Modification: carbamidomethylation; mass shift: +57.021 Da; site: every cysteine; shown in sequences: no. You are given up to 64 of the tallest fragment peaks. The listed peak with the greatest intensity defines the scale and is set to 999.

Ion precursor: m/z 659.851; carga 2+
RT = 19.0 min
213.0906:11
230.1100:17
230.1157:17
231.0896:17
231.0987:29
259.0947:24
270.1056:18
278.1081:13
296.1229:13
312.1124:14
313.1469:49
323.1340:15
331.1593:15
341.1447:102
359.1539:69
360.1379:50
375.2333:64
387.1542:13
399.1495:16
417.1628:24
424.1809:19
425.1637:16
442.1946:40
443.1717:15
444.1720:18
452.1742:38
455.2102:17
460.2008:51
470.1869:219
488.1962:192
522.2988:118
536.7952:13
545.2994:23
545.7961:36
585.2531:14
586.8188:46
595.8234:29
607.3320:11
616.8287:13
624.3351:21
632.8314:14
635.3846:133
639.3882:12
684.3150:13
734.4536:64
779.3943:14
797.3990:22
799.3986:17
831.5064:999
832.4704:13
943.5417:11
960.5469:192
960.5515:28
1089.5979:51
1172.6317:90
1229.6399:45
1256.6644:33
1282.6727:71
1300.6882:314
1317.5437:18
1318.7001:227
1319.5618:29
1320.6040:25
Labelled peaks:
- y3 +TVR, 375.2333
- y4 +F, 522.2988
- y5 +L, 635.3846
- y6 +V, 734.4536
- y7 +P, 831.5064
- y8 +E, 960.5515
- y9 +E, 1089.5979
- y9^2, 545.2994
- y10^2 +T, 595.8234
- y11^2 +G, 624.3351
- b3 +AGT, 230.1157
- b4 +E, 359.1539
- b5 +E, 488.1962
- b6 +P, 585.2531
- b7 +V, 684.3150
- b8 +L, 797.3990
- y9-17^2, 536.7952
- y10-18, 1172.6317
- y10-18^2, 586.8188
- y11-18, 1229.6399
- b4-18, 341.1447
- b5-18, 470.1869
- b8-18, 779.3943
- a4, 331.1593
- a5, 460.2008
- p, 1318.7001
- internal TE, 231.0987
- internal TEE, 360.1379
- internal GTEE, 417.1628
- internal EEPV, 455.2102
Matches:
1. AGTEEPVLFTVR (prob. 99%)
Formula: C59H95N15O19 | Cleavages seen: 9 of 11 | Protein match: Outer membrane autotransporter barrel domain protein (Amuc_1722, B2UMI4) | Organism: Akkermansia muciniphila | Neutral mass: 1317.687 Da | Order not fixed by the main ion series: T10-R12

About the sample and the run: The sample is from Akkermansia muciniphila ATCC BAA-835. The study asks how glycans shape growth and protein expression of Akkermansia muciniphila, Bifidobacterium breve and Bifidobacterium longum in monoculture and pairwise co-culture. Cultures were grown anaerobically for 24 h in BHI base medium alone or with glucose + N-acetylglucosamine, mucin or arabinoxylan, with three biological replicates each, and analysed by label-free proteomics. The sample: strain: ATCC BAA-835; treatment: monoculture; medium: BHI base medium; material: cell pellet; time: 24 h. Peptides were generated by digestion with trypsin. Mass spectrometer used: timsTOF Pro.